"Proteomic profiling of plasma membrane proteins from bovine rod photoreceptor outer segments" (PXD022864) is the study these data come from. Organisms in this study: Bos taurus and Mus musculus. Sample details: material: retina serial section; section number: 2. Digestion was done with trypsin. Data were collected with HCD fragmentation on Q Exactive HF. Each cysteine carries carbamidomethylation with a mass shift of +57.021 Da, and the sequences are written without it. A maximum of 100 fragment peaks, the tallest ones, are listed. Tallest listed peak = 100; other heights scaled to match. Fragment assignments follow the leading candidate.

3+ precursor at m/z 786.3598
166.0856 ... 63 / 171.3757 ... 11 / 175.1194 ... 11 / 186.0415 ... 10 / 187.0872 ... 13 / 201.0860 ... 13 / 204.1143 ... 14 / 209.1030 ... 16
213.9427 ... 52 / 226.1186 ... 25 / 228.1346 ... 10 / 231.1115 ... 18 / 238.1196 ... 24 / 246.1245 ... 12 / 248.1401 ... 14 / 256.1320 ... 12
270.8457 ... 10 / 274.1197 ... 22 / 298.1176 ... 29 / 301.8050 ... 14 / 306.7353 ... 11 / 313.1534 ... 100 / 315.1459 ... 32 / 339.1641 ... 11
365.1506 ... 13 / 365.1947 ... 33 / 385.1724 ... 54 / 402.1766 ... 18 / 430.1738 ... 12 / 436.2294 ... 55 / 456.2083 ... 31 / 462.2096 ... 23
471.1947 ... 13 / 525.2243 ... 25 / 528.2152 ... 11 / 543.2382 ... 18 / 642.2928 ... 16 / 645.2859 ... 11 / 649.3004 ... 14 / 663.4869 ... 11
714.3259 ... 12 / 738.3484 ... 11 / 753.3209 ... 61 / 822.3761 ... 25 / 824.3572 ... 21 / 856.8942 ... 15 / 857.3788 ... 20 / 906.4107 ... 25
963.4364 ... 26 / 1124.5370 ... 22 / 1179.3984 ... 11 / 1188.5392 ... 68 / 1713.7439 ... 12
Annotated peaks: 166.0856: y1 +F, 313.1534: y2 +F, 714.3259: y5 +SWQ, 228.1346: b2 +VQ, 365.1947: b3 +H, 436.2294: b4 +A, 906.4107: b8, 963.4364: b9 +G, 1188.5392: b11 +PQ, 822.3761: b16++, 1713.7439: b17-NH3, 856.8942: b17-H2O++, 857.3788: b17-NH3++, 385.1724: PSAE internal, 402.1766: SWQ internal, 430.1738: M[Oxidation]GPQ internal, 456.2083: PSAEA internal, 462.2096: WQF internal, 528.2152: PPEM[Oxidation]G internal, 543.2382: PSAEAS internal
Best hit: VQHAPPEM[Oxidation]GPQPSAEASWQFF (80%)
Observed mass: 2356.058 Da